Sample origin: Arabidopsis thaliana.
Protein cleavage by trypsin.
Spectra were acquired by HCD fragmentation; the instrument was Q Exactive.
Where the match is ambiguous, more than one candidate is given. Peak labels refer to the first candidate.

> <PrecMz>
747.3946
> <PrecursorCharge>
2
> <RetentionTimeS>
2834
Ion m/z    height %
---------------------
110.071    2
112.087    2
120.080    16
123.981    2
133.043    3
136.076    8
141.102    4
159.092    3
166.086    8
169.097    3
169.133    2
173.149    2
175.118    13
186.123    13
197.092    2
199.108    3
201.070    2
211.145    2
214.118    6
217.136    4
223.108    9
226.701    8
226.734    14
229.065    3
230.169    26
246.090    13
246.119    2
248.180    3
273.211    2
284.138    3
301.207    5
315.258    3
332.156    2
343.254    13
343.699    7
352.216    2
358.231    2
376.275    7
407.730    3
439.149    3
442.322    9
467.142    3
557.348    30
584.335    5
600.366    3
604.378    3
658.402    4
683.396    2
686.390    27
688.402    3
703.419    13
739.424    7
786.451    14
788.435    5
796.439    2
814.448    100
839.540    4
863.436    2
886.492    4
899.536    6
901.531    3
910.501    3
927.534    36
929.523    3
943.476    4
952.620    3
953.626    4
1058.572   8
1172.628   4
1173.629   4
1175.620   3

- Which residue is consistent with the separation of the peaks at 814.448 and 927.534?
  Spacing 113.086 -> leucine or isoleucine (L/I), residue mass 113.084.

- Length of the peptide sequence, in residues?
  It has 11 residues.

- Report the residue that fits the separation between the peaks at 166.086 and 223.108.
  The separation is 57.022, consistent with glycine (G) at residue mass 57.021.

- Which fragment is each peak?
  y1 +F = 166.086 | y2 +G = 223.108 | b1 +(+229.16)-L = 343.254 | b2 +V = 442.322 | b3 +D = 557.348 | b4 +E = 686.390 | b5 +Q = 814.448 | b6 +I = 927.534 | b7 +M = 1058.572 | b5-H2O = 796.439 | b6-NH3 = 910.501 | a1 = 315.258 | a4 = 658.402 | a5 = 786.451 | a6 = 899.536 | internal NV-CO = 186.123 | internal NV = 214.118 | internal MN = 246.090 | imm. F = 120.080 | whole tag = 230.169

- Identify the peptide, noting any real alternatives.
  (+229.16)-LVDEQIMNVGF
Certainty: 99%

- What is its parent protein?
  Glutathione S-transferase U5 (GSTU5, P46421), residues 102 to 112 (other genes whose proteins hold it: 1).

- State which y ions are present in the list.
  y1 and y2.